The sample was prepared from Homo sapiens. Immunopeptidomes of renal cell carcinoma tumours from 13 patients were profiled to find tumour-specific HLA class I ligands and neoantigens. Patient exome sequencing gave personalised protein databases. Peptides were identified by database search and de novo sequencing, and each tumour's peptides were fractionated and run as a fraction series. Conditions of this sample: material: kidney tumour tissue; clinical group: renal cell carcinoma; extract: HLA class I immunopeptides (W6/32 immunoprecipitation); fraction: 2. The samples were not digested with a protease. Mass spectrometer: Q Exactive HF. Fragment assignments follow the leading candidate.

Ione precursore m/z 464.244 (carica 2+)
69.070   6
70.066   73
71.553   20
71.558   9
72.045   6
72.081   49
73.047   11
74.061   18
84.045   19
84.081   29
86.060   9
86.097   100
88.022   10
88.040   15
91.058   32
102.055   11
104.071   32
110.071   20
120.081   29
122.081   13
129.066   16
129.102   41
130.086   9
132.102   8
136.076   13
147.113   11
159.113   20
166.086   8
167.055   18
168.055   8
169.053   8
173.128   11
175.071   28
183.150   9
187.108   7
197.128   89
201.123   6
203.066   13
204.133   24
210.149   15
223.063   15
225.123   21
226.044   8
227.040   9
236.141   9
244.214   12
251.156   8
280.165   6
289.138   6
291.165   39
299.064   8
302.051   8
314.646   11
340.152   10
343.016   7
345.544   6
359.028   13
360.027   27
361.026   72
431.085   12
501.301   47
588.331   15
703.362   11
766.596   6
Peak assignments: 70.066 is imm P, 84.045 is a1, 84.081 is imm K-NH3, 86.097 is imm L/I, 88.040 is imm D, 129.102 is y1-H2O, 130.086 is y1-NH3, 147.113 is y1, 187.108 is y2-NH3, 197.128 is a2, 204.133 is y2, 225.123 is b2, 251.156 is y5++, 291.165 is y3, 340.152 is b3, 501.301 is y5, 588.331 is y6, 703.362 is y7
Call: (pyro)-QIDSPLSGK
Certainty: near certain, 99%
Formula: C40H66N10O15
Matched intensity: 45%
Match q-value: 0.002
Taxon: Homo sapiens
Stretches of unproven order: Q1-I2, P5-L6